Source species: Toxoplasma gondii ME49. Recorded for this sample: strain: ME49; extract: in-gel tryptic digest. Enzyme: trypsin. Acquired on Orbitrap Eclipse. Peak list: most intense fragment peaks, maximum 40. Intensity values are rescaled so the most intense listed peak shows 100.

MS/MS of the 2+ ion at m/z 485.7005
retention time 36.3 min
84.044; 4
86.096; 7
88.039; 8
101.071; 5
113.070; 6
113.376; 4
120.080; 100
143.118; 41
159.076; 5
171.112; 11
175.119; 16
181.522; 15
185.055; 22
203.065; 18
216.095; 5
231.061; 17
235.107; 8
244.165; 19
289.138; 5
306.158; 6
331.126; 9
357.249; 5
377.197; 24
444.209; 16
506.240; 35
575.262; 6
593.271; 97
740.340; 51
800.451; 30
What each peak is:
175.119	y1+ +R
306.158	y2+ +M
377.197	y3+ +A
506.240	y4+ +E
593.271	y5+ +S
740.340	y6+ +F
231.061	b2+ +DD
575.262	y5-H2O+
88.039	a1+
203.065	a2+
235.107	internal-FS
84.044	imm(E-H2O)
120.080	imm(F)
Suggested sequence: DDFSEAMR
Confidence in the match: firm, 99%
Mods: none
Bonds covered: 6 of 7
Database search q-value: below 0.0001
Protein match: SAG-related sequence SRS67 (SRS67, S8EUR6)
Position in protein: 164-171
Species: Toxoplasma gondii
Residues whose order the peaks leave open: none